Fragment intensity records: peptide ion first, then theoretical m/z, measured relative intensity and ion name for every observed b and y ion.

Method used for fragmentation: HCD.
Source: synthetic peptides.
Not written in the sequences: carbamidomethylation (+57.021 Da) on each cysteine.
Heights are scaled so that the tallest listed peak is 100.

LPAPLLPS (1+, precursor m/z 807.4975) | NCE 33
203.103  34 [y2]
211.144  67 [b2]
282.181  30 [b3]
316.187  15 [y3]
379.234  48 [b4]
492.318  100 [b5]
526.324  20 [y5]
597.361  2 [y6]
605.402  54 [b6]
694.413  3 [y7]
702.455  2 [b7]

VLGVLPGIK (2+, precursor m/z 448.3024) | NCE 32
147.113  2 [y1]
213.160  19 [b2]
260.197  3 [y2]
270.181  13 [b3]
317.218  3 [y3]
398.768  2 [y8²⁺]
414.271  100 [y4]
527.355  18 [y5]
626.424  5 [y6]
683.445  86 [y7]
796.529  17 [y8]

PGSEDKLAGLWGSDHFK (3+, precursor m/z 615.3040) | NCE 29
147.113  24 [y1]
155.081  21 [b2]
242.114  6 [b3]
294.181  19 [y2]
364.185  4 [b7²⁺]
371.156  9 [b4]
399.703  12 [b8²⁺]
428.214  9 [b9²⁺]
431.240  24 [y3]
438.704  29 [y7²⁺]
484.756  19 [b10²⁺]
486.183  22 [b5]
495.246  6 [y8²⁺]
523.756  7 [y9²⁺]
546.267  5 [y4]
559.275  9 [y10²⁺]
577.796  12 [b11²⁺]
606.306  12 [b12²⁺]
614.278  19 [b6]
633.299  21 [y5]
679.864  5 [y12²⁺]
690.321  100 [y6]
707.336  10 [b14²⁺]
727.362  10 [b7]
737.378  7 [y13²⁺]
775.865  9 [b15²⁺]
798.399  10 [b8]
801.899  11 [y14²⁺]
845.415  21 [y15²⁺]
855.421  20 [b9]
873.926  59 [y16²⁺]
876.400  93 [y7]
968.505  34 [b10]
989.484  13 [y8]
1046.505  30 [y9]
1117.542  20 [y10]
1230.627  7 [y11]

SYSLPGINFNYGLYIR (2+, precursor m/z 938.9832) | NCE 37
175.119  13 [y1]
251.103  49 [b2]
288.203  4 [y2]
338.135  34 [b3]
451.266  8 [y3]
564.350  3 [y4]
621.372  17 [y5]
713.878  6 [y12²⁺]
784.435  16 [y6]
898.478  22 [y7]
1045.547  20 [y8]
1159.589  44 [y9]
1272.674  7 [y10]
1329.695  21 [y11]
1426.748  100 [y12]
1539.832  1 [y13]
1626.864  3 [y14]

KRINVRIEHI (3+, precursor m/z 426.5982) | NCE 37
132.102  19 [y1]
269.161  7 [y2]
285.203  5 [b2]
384.254  44 [b6²⁺]
398.203  2 [y3]
398.287  2 [b3]
440.796  11 [b7²⁺]
505.317  100 [b8²⁺]
511.287  1 [y4]
512.330  4 [b4]
573.846  18 [b9²⁺]
611.399  5 [b5]
880.500  2 [y7]
1009.627  5 [b8]